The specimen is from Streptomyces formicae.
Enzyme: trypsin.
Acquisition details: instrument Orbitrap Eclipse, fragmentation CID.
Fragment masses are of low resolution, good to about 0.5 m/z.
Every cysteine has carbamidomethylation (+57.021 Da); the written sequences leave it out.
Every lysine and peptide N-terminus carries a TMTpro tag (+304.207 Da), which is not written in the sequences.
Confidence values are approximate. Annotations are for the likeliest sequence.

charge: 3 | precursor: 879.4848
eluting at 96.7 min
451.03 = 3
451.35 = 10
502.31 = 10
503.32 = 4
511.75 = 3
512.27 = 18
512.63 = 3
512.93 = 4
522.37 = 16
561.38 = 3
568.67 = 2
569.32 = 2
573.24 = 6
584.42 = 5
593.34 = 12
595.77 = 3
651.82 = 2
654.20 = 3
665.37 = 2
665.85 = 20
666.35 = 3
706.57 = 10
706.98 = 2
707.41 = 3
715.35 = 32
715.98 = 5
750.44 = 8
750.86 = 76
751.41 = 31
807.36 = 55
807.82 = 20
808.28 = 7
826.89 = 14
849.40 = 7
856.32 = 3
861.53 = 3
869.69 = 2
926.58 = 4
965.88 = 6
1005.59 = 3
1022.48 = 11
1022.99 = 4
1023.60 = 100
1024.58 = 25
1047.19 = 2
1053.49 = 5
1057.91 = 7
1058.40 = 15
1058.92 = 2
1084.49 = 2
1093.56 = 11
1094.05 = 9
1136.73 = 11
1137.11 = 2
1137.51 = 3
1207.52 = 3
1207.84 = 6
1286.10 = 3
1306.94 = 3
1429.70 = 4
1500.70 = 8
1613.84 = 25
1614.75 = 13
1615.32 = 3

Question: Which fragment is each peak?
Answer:
451.35 → y1 +K
522.37 → y2 +A
593.34 → y3 +A
706.57 → y4 +L
869.69 → y5 +Y
926.58 → y6 +G
1023.60 → y7 +P
512.27 → y7++
1136.73 → y8 +L
1207.84 → y9 +A
1306.94 → y10 +V
750.44 → b4
849.40 → b5 +V
1053.49 → b7 +GF
665.85 → b10++ +GGY
1429.70 → b11 +V
715.35 → b11++
1500.70 → b12 +A
750.86 → b12++
1613.84 → b13 +L
807.36 → b13++
1022.48 → b17++
1058.40 → b18++ +A
1093.56 → b19++ +A
1005.59 → y7-H2O
1024.58 → y7 isotope
1614.75 → b13 isotope

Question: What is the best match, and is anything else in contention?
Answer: ADCVVGFGGYVALPGYLAAK (prob. 99%)

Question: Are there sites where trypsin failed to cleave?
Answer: Zero.

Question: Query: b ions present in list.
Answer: b4, b5, b7, b10, b11, b12, b13, b17, b18 and b19.

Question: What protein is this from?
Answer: UDP-N-acetylglucosamine--N-acetylmuramyl-(pentapeptide) pyrophosphoryl-undecaprenol N-acetylglucosamine transferase (murG, A0A291Q647), residues 93 to 112.